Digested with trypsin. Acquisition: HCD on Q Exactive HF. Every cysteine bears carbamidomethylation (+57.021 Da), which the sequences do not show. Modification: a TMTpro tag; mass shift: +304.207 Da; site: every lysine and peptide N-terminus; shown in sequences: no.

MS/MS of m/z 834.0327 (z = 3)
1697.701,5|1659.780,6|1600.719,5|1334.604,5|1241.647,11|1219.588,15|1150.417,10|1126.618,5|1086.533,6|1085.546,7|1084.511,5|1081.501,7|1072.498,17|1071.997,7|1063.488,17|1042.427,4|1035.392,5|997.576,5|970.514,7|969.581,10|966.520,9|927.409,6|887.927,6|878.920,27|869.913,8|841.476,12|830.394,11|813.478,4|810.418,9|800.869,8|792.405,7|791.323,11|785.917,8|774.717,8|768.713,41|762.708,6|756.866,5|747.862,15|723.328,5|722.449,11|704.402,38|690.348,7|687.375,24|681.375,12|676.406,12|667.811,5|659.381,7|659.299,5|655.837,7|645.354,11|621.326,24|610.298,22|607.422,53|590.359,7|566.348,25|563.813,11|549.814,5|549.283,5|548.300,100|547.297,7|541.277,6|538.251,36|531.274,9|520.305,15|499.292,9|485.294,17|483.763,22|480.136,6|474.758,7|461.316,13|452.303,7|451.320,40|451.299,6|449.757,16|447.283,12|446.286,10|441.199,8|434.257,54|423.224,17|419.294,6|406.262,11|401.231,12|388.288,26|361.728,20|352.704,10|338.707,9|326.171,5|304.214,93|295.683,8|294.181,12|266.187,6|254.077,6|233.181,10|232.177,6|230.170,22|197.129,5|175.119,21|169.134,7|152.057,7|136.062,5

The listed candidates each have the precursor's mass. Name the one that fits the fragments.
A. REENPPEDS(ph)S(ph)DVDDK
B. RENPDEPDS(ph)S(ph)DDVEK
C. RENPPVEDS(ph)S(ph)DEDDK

Answer: C, RENPPVEDS(ph)S(ph)DEDDK. Compare the matched b and y ions: 6 for A, 7 for B and 17 for C.

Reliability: 99%
Interpreted peaks: int. PPV 294.181; b2^2+ 295.683; int. PVE 326.171; b3^2+ 352.704; b4^2+ 401.231; int. PPVE 423.224; int. PVED 441.199; b5^2+ 449.757; y1 451.320; b1 461.316; b6^2+ 499.292; int. PPVED 538.251; b7^2+ 563.813; y2 566.348; b2 590.359; b8^2+ 621.326; b9-H3PO4^2+ 655.837; a3 676.406; y3 681.375; b3-NH3 687.375; b3 704.402; y4-H2O 792.405; y4 810.418; a6 969.581; b6 997.576; b7 1126.618; b8 1241.647